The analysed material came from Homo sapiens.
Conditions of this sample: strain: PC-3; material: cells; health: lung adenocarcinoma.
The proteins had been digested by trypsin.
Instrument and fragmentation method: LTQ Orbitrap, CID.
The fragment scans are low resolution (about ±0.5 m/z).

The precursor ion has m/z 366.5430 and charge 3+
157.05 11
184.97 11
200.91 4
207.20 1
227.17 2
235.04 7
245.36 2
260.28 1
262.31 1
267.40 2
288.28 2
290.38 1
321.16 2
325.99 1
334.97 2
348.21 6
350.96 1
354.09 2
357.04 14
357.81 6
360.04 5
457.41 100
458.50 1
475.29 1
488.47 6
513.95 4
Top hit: ALGHTVRSTR, good
Monoisotopic mass: 1096.6101 Da
Intensity explained: 64%
Cleavages seen: 2 of 9
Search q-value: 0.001
Protein match: Putative protein FAM90A2P (FAM90A2P, Q658T7)
Organism: Homo sapiens
Observed mass: 1096.607 Da
Stretches of unproven order: G3-R10
Peak annotations:
a2 or y1-H2O	157.05
b2	184.97
y8^2	457.41
y9^2	513.95